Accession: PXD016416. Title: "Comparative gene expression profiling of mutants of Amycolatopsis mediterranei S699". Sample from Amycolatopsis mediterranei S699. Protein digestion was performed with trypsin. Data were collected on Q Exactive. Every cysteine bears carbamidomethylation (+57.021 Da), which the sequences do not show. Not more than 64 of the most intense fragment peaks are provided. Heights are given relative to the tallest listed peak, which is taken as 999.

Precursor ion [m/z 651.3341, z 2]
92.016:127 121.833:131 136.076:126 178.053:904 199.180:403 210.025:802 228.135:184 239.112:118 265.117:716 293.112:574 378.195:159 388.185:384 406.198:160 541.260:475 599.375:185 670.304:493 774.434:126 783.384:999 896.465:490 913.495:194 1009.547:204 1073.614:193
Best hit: EYLLLEYGSSK, 99%
Molecular formula: C60H92N12O20 | Explained intensity: 59% | Cleavages seen: 6 of 10 | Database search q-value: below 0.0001
Peak identities: imm Y = 136.08, a2 = 265.12, b2 = 293.11, y4 = 378.20, b3-H2O = 388.19, b3 = 406.20, y5 = 541.26, y6 = 670.30, y7 = 783.38, y8 = 896.47, y9 = 1009.55